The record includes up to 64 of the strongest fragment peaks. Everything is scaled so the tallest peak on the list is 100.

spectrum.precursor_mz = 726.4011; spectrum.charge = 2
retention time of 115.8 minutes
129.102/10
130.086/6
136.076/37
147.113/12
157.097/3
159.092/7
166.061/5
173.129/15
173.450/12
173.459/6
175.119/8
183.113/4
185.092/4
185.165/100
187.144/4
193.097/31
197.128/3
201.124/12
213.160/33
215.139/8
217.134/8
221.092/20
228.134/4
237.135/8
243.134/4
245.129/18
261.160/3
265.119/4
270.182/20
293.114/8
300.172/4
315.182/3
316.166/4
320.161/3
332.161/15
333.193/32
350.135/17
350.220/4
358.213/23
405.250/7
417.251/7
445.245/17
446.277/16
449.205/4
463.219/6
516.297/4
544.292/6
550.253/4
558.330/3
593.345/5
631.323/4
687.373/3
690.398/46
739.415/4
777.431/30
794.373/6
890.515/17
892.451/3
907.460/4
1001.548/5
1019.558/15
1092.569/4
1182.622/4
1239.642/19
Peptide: LVGYEISPFLWK [very high, 99%]
Modifications: none | Molecular formula: C73H106N14O17 | Precursor mass error: +1.1 ppm | Intensity explained: 86% | Backbone bonds with an ion: 10 of 11 | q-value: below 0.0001 | Source protein: DNA topoisomerase 1 (topA, D5RCN1) | Protein's organism: Fusobacterium nucleatum | Measured neutral mass: 1450.788 Da | Residues the ladder does not order: L1-V2
Peak annotations:
129.102/10 <y1-H2O>
130.086/6 <y1-NH3>
136.076/37 <immonium Y>
147.113/12 <y1>
157.097/3 <VG internal>
159.092/7 <immonium W>
166.061/5 <unassigned>
173.129/15 <IS-CO internal>
173.450/12 <unassigned>
173.459/6 <unassigned>
175.119/8 <unassigned>
183.113/4 <IS-H2O internal>
185.092/4 <SP internal>
185.165/100 <a2>
187.144/4 <unassigned>
193.097/31 <GY-CO internal>
197.128/3 <unassigned>
201.124/12 <IS internal>
213.160/33 <b2>
215.139/8 <EI-CO internal>
217.134/8 <PF-CO internal>
221.092/20 <GY internal>
228.134/4 <unassigned>
237.135/8 <unassigned>
243.134/4 <EI internal>
245.129/18 <PF internal>
261.160/3 <FL internal>
265.119/4 <YE-CO internal>
270.182/20 <b3>
293.114/8 <YE internal>
300.172/4 <LW internal>
315.182/3 <y2-H2O>
316.166/4 <y2-NH3>
320.161/3 <VGY internal>
332.161/15 <SPF internal>
333.193/32 <y2>
350.135/17 <GYE internal>
350.220/4 <unassigned>
358.213/23 <PFL internal>
405.250/7 <unassigned>
417.251/7 <unassigned>
445.245/17 <ISPF internal>
446.277/16 <y3>
449.205/4 <VGYE internal>
463.219/6 <GYEI internal>
516.297/4 <unassigned>
544.292/6 <PFLW internal>
550.253/4 <unassigned>
558.330/3 <unassigned>
593.345/5 <y4>
631.323/4 <unassigned>
687.373/3 <unassigned>
690.398/46 <y5>
739.415/4 <unassigned>
777.431/30 <y6>
794.373/6 <unassigned>
890.515/17 <y7>
892.451/3 <unassigned>
907.460/4 <unassigned>
1001.548/5 <y8-H2O>
1019.558/15 <y8>
1092.569/4 <unassigned>
1182.622/4 <y9>
1239.642/19 <y10>

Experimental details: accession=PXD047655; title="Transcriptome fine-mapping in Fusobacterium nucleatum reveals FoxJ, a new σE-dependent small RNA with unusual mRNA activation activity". The sample originates from Fusobacterium nucleatum subsp. nucleatum ATCC 23726. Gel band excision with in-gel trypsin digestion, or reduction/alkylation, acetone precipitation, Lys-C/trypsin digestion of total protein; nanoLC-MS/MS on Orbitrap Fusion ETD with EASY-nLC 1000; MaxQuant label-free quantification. Protease for the digest: trypsin. How were the spectra acquired? On Orbitrap Fusion, using HCD.